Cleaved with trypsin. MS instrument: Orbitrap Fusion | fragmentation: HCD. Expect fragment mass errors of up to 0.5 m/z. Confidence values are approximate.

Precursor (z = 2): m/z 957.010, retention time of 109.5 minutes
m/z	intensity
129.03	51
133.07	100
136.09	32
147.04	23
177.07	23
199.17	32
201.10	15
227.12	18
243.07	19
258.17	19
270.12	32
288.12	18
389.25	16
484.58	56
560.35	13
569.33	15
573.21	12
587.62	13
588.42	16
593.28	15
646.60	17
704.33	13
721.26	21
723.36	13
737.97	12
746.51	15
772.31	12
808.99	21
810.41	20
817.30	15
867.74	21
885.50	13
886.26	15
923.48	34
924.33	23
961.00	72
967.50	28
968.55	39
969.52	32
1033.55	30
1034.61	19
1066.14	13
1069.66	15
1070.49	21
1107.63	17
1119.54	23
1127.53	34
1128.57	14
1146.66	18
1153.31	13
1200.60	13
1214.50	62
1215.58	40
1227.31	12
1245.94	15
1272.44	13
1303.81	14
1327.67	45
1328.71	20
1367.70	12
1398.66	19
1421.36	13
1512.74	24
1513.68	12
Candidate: SSLLNALSGFLSYQGSLR [strong]
PTMs: none
Formula: C85H137N23O27
Bond coverage: 10 of 17
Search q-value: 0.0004
Residues whose order the peaks leave open: S1-L4, Q14-R18
Labelled peaks:
136.09 immonium Y
147.04 a2
270.12 b3-H2O or y2-H2O
288.12 b3 or y2
560.35 y5
569.33 b6-NH3
723.36 y6
810.41 y7
923.48 y8
924.33 y8 isotope
1070.49 y9
1127.53 y10
1128.57 y10 isotope
1214.50 y11
1215.58 y11 isotope
1327.67 y12
1328.71 y12 isotope
1398.66 y13
1512.74 y14
1513.68 y14 isotope